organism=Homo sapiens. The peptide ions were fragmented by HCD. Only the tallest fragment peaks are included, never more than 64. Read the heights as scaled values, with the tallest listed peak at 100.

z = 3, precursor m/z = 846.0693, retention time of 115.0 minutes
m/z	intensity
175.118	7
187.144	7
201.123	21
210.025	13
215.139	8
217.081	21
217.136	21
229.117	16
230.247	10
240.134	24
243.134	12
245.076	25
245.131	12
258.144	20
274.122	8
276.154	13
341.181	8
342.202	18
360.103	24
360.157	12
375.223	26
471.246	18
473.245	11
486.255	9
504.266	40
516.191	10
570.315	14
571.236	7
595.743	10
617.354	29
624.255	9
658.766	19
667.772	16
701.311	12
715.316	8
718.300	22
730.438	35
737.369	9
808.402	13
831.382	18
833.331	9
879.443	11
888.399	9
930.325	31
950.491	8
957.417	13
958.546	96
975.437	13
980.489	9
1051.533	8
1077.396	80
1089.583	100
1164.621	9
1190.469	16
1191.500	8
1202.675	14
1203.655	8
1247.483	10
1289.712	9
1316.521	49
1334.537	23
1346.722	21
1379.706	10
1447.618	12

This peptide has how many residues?
Residue count: 22.

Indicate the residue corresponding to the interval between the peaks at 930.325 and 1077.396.
A residue mass of 147.068, that of phenylalanine (F), matches the observed gap of 147.071.

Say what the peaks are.
276.154 is y2 +EK, 375.223 is y3 +V, 504.266 is y4 +E, 617.354 is y5 +I, 730.438 is y6 +L, 958.546 is y8 +ID, 1089.583 is y9 +M, 1202.675 is y10 +L, 1289.712 is y11 +S, 1346.722 is y12 +G, 245.076 is b2 +DE, 360.103 is b3 +D, 930.325 is b8, 1077.396 is b9 +F, 1190.469 is b10 +L, 595.743 is b10^2+, 624.255 is b11^2+ +G, 1334.537 is b12 +S, 667.772 is b12^2+, 1447.618 is b13 +L, 258.144 is y2-H2O, 486.255 is y4-H2O, 1316.521 is b12-H2O, 658.766 is b12-H2O^2+, 715.316 is b13-H2O^2+, 217.081 is a2, 201.123 is int. SL, 215.139 is int. IE-CO, 217.136 is int. LM-CO, 229.117 is int. ID, 243.134 is int. IE, 245.131 is int. LM, 341.181 is int. PDK, 342.202 is int. IDL, 360.157 is int. MID, 471.246 is int. DLIE, 473.245 is int. LMID, 571.236 is int. PDKDD, 718.300 is int. PDKDDF

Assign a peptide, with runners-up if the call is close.
DEDPDKDDFLGSLMIDLIEVEK [99%]

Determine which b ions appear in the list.
b2, b3, b8, b9, b10, b11, b12 and b13.